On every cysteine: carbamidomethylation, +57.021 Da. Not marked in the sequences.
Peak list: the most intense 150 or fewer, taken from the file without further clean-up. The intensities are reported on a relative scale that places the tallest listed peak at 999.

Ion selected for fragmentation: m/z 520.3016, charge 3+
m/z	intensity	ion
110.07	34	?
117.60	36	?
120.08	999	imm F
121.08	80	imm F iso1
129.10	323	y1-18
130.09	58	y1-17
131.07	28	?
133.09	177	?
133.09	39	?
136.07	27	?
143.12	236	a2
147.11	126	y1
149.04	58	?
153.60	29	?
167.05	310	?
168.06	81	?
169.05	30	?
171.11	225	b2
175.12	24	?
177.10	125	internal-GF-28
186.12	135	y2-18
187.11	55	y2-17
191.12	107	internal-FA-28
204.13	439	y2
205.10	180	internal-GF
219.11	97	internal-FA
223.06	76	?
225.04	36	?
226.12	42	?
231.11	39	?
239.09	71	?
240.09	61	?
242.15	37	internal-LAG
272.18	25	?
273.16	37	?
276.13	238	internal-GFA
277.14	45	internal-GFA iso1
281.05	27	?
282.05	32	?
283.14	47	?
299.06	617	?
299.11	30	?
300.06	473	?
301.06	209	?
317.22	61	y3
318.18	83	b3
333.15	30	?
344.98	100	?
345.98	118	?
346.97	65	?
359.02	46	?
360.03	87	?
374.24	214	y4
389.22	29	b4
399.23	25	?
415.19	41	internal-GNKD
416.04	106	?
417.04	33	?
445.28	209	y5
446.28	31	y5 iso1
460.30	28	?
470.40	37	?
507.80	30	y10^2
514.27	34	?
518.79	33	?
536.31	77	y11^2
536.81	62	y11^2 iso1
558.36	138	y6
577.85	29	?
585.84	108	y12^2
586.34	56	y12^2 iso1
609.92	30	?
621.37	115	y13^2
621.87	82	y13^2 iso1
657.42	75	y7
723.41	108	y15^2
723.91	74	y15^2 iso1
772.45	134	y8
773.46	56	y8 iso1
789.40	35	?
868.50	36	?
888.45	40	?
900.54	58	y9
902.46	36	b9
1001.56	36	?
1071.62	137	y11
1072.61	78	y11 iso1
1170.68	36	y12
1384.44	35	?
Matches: {"LGFAVGNKDVLAGLGK": "near certain"}
Formula: C71H119N19O20
Error: -3.1 ppm
Intensity explained: 60%
Organism: Nitrospira moscoviensis
Precursor neutral mass: 1557.883 Da

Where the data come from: Species of origin: Nitrospira moscoviensis. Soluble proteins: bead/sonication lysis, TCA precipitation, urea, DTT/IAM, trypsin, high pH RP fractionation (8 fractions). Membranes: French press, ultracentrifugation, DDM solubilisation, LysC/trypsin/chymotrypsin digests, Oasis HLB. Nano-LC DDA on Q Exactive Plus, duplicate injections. Experimental condition: run type: fraction series; strain: M-1; genome: NZ_CP011801.1; material: cells; medium: NOB mineral salts medium with nitrite; setting: membrane bioreactor, steady state; extract: soluble protein fraction, high pH reversed-phase fractionated; fraction: high pH fraction 7. The enzyme used for digestion was trypsin.